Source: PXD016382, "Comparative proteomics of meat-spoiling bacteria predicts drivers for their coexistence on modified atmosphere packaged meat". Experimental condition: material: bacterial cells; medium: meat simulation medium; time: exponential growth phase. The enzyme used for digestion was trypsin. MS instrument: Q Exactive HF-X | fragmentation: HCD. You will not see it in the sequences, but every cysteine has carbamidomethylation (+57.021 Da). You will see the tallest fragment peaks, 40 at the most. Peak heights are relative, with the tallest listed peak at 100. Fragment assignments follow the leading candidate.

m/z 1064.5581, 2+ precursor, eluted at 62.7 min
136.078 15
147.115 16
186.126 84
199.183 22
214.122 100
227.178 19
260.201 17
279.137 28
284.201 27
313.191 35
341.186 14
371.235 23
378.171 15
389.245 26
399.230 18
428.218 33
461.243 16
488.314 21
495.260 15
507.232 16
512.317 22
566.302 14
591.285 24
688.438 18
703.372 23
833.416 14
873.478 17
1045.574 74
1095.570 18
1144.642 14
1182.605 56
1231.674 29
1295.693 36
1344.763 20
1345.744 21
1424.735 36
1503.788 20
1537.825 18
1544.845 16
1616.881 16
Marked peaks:
- 214.12: b2
- 186.13: a2
- 1182.61: y10
- 1295.69: y11
- 1424.74: y12
- 313.19: b3
- 428.22: b4
- 389.25: y3
- 591.29: b5
- 371.24: y3-H2O
- 488.31: y4
- 688.44: y6
- 1095.57: y9
- 1537.83: y13
- 260.20: y2
- 147.12: y1
- 136.08: imm Y
- 378.17: int. VDY
- 833.42: b7
Candidate peptides: {"NVVDYLELSDEYSLVELK": 0.99}
Mods: none
Elemental formula: C96H150N20O34
Precursor error: +18.5 ppm
Share of listed intensity explained: 57%
Bonds covered: 13 of 17
Stretches of unproven order: N1-V2, D10-Y12, S13-L14
Probably mixed in: IIGIDLGTTNSAVAVLEGGEAK, charge 2, m/z 1064.59; its peaks: b2 227.18, b3 284.20, y5 461.24, b5 512.32, y7 703.37, y9 873.48, y16 1503.79, y17 1616.88